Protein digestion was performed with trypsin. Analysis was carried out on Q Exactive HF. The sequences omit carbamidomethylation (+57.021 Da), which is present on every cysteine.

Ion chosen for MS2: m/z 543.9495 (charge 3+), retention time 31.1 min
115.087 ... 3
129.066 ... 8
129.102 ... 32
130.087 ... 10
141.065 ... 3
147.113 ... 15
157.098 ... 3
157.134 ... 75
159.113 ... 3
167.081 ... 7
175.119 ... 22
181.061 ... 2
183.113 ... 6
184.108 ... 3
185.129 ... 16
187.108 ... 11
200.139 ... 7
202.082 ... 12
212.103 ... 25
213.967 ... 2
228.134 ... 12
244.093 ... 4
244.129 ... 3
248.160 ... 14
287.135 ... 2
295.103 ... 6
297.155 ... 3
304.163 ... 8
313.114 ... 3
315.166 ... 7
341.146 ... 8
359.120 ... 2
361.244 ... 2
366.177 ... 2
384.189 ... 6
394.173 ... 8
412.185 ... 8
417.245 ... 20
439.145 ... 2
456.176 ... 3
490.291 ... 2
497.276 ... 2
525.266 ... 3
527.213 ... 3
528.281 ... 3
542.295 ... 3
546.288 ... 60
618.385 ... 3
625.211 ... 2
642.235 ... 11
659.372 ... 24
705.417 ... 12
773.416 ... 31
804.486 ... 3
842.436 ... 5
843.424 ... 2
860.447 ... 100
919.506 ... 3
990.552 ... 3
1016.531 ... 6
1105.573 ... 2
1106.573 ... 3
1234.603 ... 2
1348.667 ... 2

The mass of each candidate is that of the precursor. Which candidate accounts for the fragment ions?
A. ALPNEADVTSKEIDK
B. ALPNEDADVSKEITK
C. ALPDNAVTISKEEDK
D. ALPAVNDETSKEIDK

Answer: B, ALPNEDADVSKEITK. The matched b and y ions number 7 for A, 14 for B, 3 for C and 3 for D.

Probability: 99%
Peak assignments: 157.134 a2, 129.102 y1-18, 185.129 b2, 147.113 y1, 248.160 y2, 705.417 y6, 642.235 internal-PNEDAD, 130.087 y1-17, 341.146 internal-PNE, 527.213 internal-PNEDA, 525.266 b5, 804.486 y7, 456.176 internal-PNED, 990.552 y9, 1106.573 y10 13C, 919.506 y8, 618.385 y5, 361.244 y3, 1105.573 y10, 490.291 y4, 1234.603 y11, 1348.667 y12, 359.120 internal-NED
Probably mixed in: AGVSNIEIER (2+, m/z 544.29): 129.066 b2, 175.119 y1, 228.134 b3, 304.163 y2, 315.166 b4, 417.245 y3, 542.295 b6, 546.288 y4, 659.372 y5, 773.416 y6, 860.447 y7, 1016.531 y9